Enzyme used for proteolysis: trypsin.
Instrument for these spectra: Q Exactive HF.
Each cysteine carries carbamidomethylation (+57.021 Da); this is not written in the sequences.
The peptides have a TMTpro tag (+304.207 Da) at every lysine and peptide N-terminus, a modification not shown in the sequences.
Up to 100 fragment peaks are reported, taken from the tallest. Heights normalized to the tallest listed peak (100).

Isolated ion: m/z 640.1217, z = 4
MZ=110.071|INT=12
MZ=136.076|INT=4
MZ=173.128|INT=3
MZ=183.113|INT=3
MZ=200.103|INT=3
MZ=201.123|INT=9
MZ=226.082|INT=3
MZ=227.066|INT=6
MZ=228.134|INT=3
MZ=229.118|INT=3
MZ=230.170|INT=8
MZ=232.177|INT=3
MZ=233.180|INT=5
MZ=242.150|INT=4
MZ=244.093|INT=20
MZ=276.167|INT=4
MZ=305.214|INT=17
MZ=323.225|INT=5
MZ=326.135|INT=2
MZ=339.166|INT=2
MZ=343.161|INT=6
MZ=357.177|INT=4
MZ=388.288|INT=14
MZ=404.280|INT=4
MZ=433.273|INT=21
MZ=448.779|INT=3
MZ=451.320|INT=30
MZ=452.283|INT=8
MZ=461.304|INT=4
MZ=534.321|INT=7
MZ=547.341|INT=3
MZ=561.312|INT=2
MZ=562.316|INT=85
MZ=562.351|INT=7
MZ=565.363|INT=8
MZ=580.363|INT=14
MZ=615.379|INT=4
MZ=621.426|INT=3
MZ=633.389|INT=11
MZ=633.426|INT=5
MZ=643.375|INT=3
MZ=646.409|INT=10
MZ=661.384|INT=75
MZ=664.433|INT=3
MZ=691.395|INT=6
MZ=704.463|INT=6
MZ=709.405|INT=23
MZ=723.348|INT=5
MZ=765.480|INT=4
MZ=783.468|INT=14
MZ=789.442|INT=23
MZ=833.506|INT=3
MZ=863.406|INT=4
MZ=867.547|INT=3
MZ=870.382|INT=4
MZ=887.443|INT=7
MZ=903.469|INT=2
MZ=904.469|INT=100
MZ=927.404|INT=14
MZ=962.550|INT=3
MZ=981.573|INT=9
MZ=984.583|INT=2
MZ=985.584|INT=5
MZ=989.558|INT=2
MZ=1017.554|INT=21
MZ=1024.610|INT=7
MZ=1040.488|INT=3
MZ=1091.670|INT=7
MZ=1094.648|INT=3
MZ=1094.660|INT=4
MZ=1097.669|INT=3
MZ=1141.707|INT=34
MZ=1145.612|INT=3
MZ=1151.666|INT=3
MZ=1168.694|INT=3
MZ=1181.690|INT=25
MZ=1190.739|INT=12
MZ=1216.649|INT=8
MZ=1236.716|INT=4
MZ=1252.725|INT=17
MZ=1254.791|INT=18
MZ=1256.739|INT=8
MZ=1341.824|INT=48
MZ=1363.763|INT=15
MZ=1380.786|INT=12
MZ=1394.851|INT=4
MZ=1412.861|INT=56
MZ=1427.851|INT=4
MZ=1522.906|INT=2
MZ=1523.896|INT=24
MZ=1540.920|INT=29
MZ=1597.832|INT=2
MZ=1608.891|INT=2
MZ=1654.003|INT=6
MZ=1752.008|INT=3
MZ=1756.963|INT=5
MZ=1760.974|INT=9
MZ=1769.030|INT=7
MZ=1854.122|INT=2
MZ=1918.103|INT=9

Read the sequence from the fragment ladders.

For the precursor at m/z 640.1217 in charge state 4+, the neutral mass is 2556.458 Da.

y-ion series, C-terminus onward, starting at 19.018 (water plus a proton):
y1 451.320: +432.302 = K(+304.21)
y2 580.363: +129.043 = E
y3 709.405: +129.042 = E
y4 1141.707: +432.302 = K(+304.21)
y5 1254.791: +113.084 = L/I
y6 1341.824: +87.033 = S
y7 1412.861: +71.037 = A
y8 1540.920: +128.059 = Q
y9 1654.003: +113.083 = L/I
y10 1769.030: +115.027 = D
Final y -> MH+: 788.43 = an unread stretch

The b ions, taken from the N-terminus, build up from a proton (1.007):
b1 433.273: +432.266 = Q with the terminal +304.21
b2 562.316: +129.043 = E
b3 661.384: +99.068 = V
b4 789.442: +128.058 = Q
b5 904.469: +115.027 = D
b6 1017.554: +113.085 = L/I
b7 1145.612: +128.058 = Q
b8 1216.649: +71.037 = A

Peptide match QEVQDLQASLKEEK; calc. mass 2556.458 Da. The masses do not tell L from I, so that choice is not read from the ladders.

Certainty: firm, 99%
Peak identities: 173.13 -> internal SL-CO, 183.11 -> internal SL-H2O, 200.10 -> internal QA, 201.12 -> internal SL, 228.13 -> internal VQ, 229.12 -> internal EV, 242.15 -> internal LQ, 244.09 -> internal QD, 305.21 -> whole tag, 339.17 -> internal EVQ-H2O, 343.16 -> internal VQD, 357.18 -> internal EVQ, 433.27 -> b1, 451.32 -> y1, 534.32 -> a2, 562.32 -> b2, 562.35 -> y2-H2O, 580.36 -> y2, 633.39 -> a3, 633.43 -> internal SLK, 643.38 -> b3-H2O, 661.38 -> b3, 691.40 -> y3-H2O, 704.46 -> internal ASLK, 709.41 -> y3, 789.44 -> b4, 887.44 -> b5-NH3, 904.47 -> b5, 989.56 -> b12^2, 1017.55 -> b6, 1141.71 -> y4, 1145.61 -> b7, 1216.65 -> b8, 1254.79 -> y5, 1341.82 -> y6, 1394.85 -> y7-H2O, 1412.86 -> y7, 1522.91 -> y8-H2O, 1523.90 -> y8-NH3, 1540.92 -> y8, 1654.00 -> y9, 1752.01 -> y10-NH3, 1769.03 -> y10